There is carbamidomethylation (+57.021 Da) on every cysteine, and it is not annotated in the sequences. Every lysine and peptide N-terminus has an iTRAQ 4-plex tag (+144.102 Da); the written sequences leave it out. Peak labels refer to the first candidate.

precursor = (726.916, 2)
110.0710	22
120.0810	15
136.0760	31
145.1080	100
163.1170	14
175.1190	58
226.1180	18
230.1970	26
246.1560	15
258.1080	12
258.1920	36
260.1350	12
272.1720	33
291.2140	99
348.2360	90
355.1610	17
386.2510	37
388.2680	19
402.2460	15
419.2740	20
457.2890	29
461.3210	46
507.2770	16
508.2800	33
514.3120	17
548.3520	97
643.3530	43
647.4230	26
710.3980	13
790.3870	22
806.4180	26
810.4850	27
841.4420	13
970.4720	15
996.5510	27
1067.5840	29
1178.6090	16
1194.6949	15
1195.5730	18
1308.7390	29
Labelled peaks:
Y immonium: 136.0760
tag ion: 145.1080
a1: 230.1970
int AGE: 258.1080
b1: 258.1920
y1: 291.2140
y2: 348.2360
b2: 386.2510
b3: 457.2890
y3: 461.3210
b4: 514.3120
y4: 548.3520
b5: 643.3530
y5: 647.4230
b6: 806.4180
y6: 810.4850
y8: 996.5510
y9: 1067.5840
y10-NH3: 1178.6090
Possible identities:
1. LQAGEYVSLGK 99%
Mods: only the fixed ones
Elemental formula: C60[13C]6H109N15[15N]2O19
Theoretical neutral mass: 1451.8228 Da
Matched intensity: 65%
Cleavages seen: 10 of 10
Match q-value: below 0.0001
Precursor neutral mass: 1451.817 Da

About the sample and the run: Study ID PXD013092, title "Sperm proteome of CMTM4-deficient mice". Source organism: Mus musculus. Sample details: material: sperm; itraq mix: Cmtm4 knockout and wild type. The digestion used trypsin. Instrument for these spectra: Q Exactive.